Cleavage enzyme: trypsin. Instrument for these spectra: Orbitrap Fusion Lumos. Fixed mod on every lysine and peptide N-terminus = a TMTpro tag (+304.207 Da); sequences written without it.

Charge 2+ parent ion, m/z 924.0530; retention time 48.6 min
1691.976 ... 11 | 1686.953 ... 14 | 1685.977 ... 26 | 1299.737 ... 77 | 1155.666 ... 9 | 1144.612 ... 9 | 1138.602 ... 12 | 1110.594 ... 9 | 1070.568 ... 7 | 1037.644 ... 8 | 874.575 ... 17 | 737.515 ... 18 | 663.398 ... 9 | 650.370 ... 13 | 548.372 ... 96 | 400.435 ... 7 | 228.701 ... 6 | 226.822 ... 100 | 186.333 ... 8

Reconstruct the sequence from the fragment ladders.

Precursor m/z 924.0530 at 2+ works out to 1846.091 Da neutral mass.

The y series goes from the C-terminus, and its starting value is water plus a proton (19.018):
y2 548.372: +529.354 = a gap that could be K(+304.21) + P
y3 663.398: +115.026 = D
y 1110.594: +447.196 = unidentified residues
Last y ion to MH+: 736.50 = K(+304.21) with the terminal +304.21

The b-ion series, read from the N-terminus, with a start of 1.007 (one proton):
b1 737.515: +736.508 = K(+304.21) with the terminal +304.21
b2 874.575: +137.060 = H
b3 1037.644: +163.069 = Y
b5 1299.737: +262.093 = a gap that could be D + F, or M + M
Subtracting water and the last b ion from MH+: 529.35 = a gap that could be K(+304.21) + P

Across the two ladders, b 1037.644 to the complement of y 663.398: 147.06 = F

Together the steps give KHYFD{529.354}, with each open stretch written as its mass.

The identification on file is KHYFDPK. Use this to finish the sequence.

PK[+304.2071] accounts for the 529.354 gap (calc. 529.355).
Whole peptide: calculated 1846.092 Da, measured 1846.091.

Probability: 98%
Fragment matches:
548.372 y2+
650.370 b5++
663.398 y3+
737.515 b1+
874.575 b2+
1037.644 b3+
1110.594 y6+
1299.737 b5+